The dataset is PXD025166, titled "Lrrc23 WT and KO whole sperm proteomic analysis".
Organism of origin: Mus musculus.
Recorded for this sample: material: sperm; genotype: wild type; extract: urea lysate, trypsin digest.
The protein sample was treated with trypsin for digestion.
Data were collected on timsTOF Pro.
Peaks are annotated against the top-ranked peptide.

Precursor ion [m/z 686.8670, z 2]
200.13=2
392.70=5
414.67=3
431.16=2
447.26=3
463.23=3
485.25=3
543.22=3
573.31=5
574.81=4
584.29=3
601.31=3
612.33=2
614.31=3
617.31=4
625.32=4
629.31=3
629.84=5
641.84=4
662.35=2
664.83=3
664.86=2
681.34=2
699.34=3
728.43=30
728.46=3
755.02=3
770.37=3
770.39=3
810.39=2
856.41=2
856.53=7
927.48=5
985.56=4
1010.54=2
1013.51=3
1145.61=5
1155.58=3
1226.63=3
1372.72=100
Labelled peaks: 447.26 = y5 | 573.31 = y11++ | 629.84 = y12++ | 728.43 = y8 | 856.53 = y9 | 985.56 = y10 | 1013.51 = b9 | 1145.61 = y11 | 1155.58 = b11 | 1226.63 = b12 | 1372.72 = precursor
Matches:
1) [+57.0215]-GLC[+57.0215]EKPLASAAAK	leaning, 80%
2) something else	doubtful, 20%